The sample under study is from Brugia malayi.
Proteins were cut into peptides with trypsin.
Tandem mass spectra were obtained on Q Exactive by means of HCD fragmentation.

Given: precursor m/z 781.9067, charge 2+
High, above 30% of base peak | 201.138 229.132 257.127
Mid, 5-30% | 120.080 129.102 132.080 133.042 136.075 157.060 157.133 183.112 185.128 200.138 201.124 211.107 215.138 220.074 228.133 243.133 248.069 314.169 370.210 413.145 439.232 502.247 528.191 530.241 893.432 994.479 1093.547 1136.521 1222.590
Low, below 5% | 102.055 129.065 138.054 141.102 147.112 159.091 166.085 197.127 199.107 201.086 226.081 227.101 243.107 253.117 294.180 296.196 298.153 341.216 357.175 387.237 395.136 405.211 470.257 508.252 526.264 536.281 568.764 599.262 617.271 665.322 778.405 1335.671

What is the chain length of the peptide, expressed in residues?
Number of residues: 13.

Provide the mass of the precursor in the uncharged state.
It comes to 1561.799 Da, via (m/z − 1.00728) × 2.

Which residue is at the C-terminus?
The residue is lysine (K).

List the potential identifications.
- INLEVTDLENQFK (confidence 0.99)

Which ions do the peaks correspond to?
Imm-E = 102.055 | Imm-F = 120.080 | y1-H2O+ = 129.102 | y1+ = 147.112 | a2+ = 200.138 | b2-NH3+ = 211.107 | b2+ = 228.133 | y2+ = 294.180 | b3+ = 341.216 | y3-NH3+ = 405.211 | b4+ = 470.257 | y4+ = 536.281 | y5+ = 665.322 | y6+ = 778.405 | y7+ = 893.432 | y8+ = 994.479 | y9+ = 1093.547 | y10+ = 1222.590 | y11+ = 1335.671

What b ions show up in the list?
b2, b3 and b4.

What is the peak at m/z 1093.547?
The peak at m/z 1093.547 is the ion y9+, which here means the last 9 residues (VTDLENQFK), charge 1+.